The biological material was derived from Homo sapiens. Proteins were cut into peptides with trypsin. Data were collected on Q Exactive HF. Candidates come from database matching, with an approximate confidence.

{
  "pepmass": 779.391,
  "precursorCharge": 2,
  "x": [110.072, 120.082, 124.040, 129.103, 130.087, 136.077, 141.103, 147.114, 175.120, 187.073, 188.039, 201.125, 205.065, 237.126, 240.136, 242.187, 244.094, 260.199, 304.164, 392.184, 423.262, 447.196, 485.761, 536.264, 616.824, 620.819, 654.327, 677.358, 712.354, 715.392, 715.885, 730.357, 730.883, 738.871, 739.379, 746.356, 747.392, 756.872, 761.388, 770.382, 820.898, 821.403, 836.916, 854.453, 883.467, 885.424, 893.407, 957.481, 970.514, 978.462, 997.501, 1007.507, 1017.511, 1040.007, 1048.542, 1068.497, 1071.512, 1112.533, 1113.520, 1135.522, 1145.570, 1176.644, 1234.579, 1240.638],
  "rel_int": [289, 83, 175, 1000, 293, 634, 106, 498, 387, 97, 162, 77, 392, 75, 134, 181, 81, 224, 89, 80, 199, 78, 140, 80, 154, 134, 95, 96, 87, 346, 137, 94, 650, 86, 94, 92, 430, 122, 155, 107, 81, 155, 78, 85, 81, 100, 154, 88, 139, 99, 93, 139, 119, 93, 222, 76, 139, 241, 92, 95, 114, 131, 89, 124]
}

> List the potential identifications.
GM[Oxidation]LKDNAM[Oxidation]LEYLK - 0.99

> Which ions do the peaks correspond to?
y1: 147.114
y2: 260.199
y3: 423.262
y7: 883.467
y8: 997.501
y9: 1112.533
y10: 1240.638
y10^2: 620.819
y11^2: 677.358
b2: 205.065
b7: 746.356
b8: 893.407
b8^2: 447.196
b10: 1135.522
y1-H2O: 129.103
y1-NH3: 130.087
y2-H2O: 242.187
y9-CH4SO: 1048.542
b11-CH4SO: 1234.579
parent-CH4SO^2: 747.392
parent-H2O^2: 770.382
imm Y: 136.077

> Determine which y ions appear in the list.
y1, y2, y3, y7, y8, y9, y10 and y11.

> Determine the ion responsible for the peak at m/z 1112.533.
m/z 1112.533 is due to y9, that is, the last 9 residues (DNAMLEYLK), charge 1+.

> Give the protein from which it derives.
Ezrin (EZR, P15311), residues 181 to 193.

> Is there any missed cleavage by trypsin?
1 skipped, after K4.